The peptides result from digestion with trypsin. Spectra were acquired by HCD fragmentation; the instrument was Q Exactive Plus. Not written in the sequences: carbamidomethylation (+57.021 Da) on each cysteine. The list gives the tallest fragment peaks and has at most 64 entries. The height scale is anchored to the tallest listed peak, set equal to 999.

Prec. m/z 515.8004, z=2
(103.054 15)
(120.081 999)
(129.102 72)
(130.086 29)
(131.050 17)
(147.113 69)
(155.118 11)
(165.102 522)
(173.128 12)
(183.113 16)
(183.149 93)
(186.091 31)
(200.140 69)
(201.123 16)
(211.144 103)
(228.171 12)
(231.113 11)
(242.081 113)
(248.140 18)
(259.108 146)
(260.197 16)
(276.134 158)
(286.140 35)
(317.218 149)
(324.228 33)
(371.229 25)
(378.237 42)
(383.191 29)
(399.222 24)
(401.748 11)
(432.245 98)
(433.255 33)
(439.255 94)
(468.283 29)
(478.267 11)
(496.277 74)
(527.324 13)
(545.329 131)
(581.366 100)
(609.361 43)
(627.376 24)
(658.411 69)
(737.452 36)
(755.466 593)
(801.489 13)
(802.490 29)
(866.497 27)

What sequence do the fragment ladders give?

The precursor's neutral mass is 1029.586 Da, given m/z 515.8004 and charge 2+.

y series | from C-terminus | start H2O + H+ (19.018):
y1 147.113: +128.095 = K
y2 260.197: +113.084 = L/I
y3 317.218: +57.021 = G
y4 432.245: +115.027 = D
y5 545.329: +113.084 = L/I
y6 658.411: +113.082 = L/I
y7 755.466: +97.055 = P
Delta (MH+ - last y): 275.13 = a gap (could be F + Q, or K + M(+15.99), in either order)

The steps fix <gap 275.13>PLLDGLK, where a mass stands for residues that they leave open. L stands for leucine or isoleucine, which have the same mass.

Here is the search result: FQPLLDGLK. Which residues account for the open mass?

275.13: FQ, 275.127 by calculation
Whole peptide: calculated 1029.586 Da, measured 1029.586.

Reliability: 99%
Annotated peaks:
imm F: 120.081
y1-H2O: 129.102
y1-NH3: 130.086
y1: 147.113
internal PL-CO: 183.149
internal PL: 211.144
a2: 248.140
b2-NH3: 259.108
y2: 260.197
b2: 276.134
internal LDG: 286.140
y3: 317.218
internal PLL: 324.228
y7 2+: 378.237
internal LLDG: 399.222
y4: 432.245
internal PLLD: 439.255
internal PLLDG: 496.277
y5-H2O: 527.324
y5: 545.329
internal PLLDGL: 609.361
y6: 658.411
y7-H2O: 737.452
y7: 755.466
y8-NH3: 866.497